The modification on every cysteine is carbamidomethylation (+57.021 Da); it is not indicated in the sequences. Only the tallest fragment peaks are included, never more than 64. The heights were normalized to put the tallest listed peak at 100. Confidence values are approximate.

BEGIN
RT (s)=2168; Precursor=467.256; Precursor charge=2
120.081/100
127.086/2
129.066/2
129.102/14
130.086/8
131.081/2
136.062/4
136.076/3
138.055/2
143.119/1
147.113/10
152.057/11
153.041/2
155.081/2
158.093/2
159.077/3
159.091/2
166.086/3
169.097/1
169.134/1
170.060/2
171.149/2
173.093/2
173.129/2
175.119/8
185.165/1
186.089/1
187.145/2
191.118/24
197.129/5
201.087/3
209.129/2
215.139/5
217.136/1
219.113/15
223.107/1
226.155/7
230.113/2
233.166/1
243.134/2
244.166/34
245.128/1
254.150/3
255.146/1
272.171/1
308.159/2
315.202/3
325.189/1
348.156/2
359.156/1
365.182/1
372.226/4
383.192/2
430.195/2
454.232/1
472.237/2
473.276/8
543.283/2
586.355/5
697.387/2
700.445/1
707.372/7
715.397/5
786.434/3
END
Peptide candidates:
1. FAEITGAPK	confident, 99%
Elemental formula: C43H68N10O13
Calculated mass: 932.4967 Da
Share of listed intensity explained: 76%
Cleavages seen: 8 of 8
Source protein: Diacetyl reductase [(S)-acetoin forming] (budC, B4F1A2)
Location: 200-208
Taxon: Proteus mirabilis
Measured neutral mass: 932.497 Da
Residues the ladder does not order: none
Explained peaks: 120.081 -> immonium F, 129.066 -> int(GA), 129.102 -> y1-H2O, 130.086 -> y1-NH3, 131.081 -> int(TG-CO), 147.113 -> y1, 159.077 -> int(TG), 169.097 -> int(AP), 173.093 -> int(AE-CO), 187.145 -> int(IT-CO), 191.118 -> a2, 197.129 -> int(IT-H2O), 201.087 -> int(AE), 215.139 -> int(IT), 219.113 -> b2, 226.155 -> y2-H2O, 230.113 -> int(TGA), 243.134 -> int(EI), 244.166 -> y2, 315.202 -> y3, 348.156 -> b3, 372.226 -> y4, 473.276 -> y5, 586.355 -> y6, 697.387 -> y7-H2O, 715.397 -> y7, 786.434 -> y8

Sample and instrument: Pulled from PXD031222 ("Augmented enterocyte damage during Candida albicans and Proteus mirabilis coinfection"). Species listed for the study: Candida albicans and Proteus mirabilis HI4320. Enzymatic digestion was performed using trypsin. The instrument was Q Exactive HF.